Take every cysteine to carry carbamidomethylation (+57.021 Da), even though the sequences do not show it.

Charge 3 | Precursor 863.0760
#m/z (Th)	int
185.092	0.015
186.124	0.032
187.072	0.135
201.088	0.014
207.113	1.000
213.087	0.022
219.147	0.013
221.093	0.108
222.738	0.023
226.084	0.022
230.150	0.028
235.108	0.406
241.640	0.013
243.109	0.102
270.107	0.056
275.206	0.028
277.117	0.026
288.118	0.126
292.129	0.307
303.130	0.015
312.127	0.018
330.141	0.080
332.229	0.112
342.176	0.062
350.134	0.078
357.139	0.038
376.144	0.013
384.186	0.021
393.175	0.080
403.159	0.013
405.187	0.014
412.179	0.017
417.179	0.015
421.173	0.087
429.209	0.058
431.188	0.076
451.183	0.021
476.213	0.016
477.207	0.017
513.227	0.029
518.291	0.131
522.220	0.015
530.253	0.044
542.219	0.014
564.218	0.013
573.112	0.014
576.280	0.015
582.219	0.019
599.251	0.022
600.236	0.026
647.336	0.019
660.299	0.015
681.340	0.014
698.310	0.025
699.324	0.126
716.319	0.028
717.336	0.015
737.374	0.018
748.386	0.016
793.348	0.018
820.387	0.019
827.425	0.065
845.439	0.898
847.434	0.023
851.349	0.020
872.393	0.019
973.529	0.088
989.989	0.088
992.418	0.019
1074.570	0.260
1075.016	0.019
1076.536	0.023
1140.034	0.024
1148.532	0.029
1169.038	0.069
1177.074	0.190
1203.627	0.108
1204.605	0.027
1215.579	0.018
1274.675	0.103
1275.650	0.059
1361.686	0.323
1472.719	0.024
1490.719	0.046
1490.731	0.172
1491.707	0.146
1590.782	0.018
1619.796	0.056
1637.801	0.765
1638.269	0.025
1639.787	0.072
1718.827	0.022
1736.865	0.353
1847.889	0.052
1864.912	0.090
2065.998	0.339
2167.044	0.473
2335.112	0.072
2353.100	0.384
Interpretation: AYGETSNQVFESAETKPTEGEGKK
Match confidence: 99%
Monoisotopic mass: 2586.2086 Da
Precursor mass error: -0.9 ppm
Explained intensity: 86%
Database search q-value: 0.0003
Assignments:
186.12: internal GK
187.07: internal GE
201.09: internal AE
207.11: a2
221.09: internal YG
230.15: internal TK
235.11: b2
243.11: internal NQ
270.11: internal GET-H2O
275.21: y2
277.12: internal FE
288.12: internal GET
292.13: b3
303.13: internal TSN
330.14: internal SNQ
332.23: y3
342.18: internal NQV
350.13: internal YGE
393.18: a4
403.16: b4-H2O
421.17: b4
429.21: internal SNQV
431.19: internal TSNQ
451.18: internal YGET
518.29: y5
522.22: b5
647.34: y6
681.34: y13^2
748.39: y7
827.43: y8-H2O
845.44: y8
851.35: b8
973.53: y9
989.99: y18^2
1074.57: y10
1075.02: y20-H2O^2
1140.03: y21-NH3^2
1148.53: y21^2
1177.07: y22^2
1203.63: y11
1274.68: y12
1361.69: y13
1472.72: y14-H2O
1490.73: y14
1619.80: y15-H2O
1637.80: y15
1736.87: y16
1847.89: y17-NH3
1864.91: y17
2066.00: y19
2167.04: y20
2335.11: y22-H2O
2353.10: y22

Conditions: Taxon: Verticillium dahliae JR2. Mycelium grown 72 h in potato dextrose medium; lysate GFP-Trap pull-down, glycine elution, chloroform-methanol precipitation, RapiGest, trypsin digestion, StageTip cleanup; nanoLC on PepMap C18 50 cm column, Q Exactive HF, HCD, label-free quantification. Experimental condition: strain: JR2; material: mycelium; medium: potato dextrose medium; time: 72 h growth; extract: GFP-Trap affinity pull-down. Peptides were generated by digestion with trypsin. The peptides were measured on Q Exactive HF. Note that fragments of known charge are reported as if singly charged.